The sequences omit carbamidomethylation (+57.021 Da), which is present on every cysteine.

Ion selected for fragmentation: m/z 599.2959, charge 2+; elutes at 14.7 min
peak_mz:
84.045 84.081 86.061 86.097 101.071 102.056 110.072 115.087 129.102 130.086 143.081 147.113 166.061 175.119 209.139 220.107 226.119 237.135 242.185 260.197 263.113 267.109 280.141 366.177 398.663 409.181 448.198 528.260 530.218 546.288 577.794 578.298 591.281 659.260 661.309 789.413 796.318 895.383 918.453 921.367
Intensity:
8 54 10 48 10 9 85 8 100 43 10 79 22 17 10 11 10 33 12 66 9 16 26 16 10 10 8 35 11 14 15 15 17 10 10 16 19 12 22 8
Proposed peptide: [Carbamyl]-VHEKDNGDIK (99%)
PTMs: carbamylation on the N-terminus; Calculated monoisotopic mass: 1196.5786 Da; Precursor mass error: -1.1 ppm; Intensity explained: 72%; Taxon: Homo sapiens; Neutral mass: 1196.577 Da
Interpreted peaks: 84.045: imm E-H2O; 84.081: imm K-NH3; 86.097: imm L/I; 102.056: imm E; 110.072: imm H; 115.087: a1; 129.102: y1-H2O; 130.086: y1-NH3; 143.081: b1; 147.113: y1; 242.185: y2-H2O; 260.197: y2; 267.109: internal HE; 280.141: b2; 409.181: b3; 528.260: y9(2+); 546.288: y5; 661.309: y6; 789.413: y7; 918.453: y8; 921.367: b8-NH3

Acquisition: Organism of origin: Homo sapiens. Sample conditions: material: lung tissue; clinical group: lung squamous cell carcinoma tumor; method: label-free LC-MS/MS, Q Exactive, basic reversed-phase fractionation; fraction: bRPLC fraction 06. Proteolytic enzyme: trypsin. Fragmentation was carried out by HCD.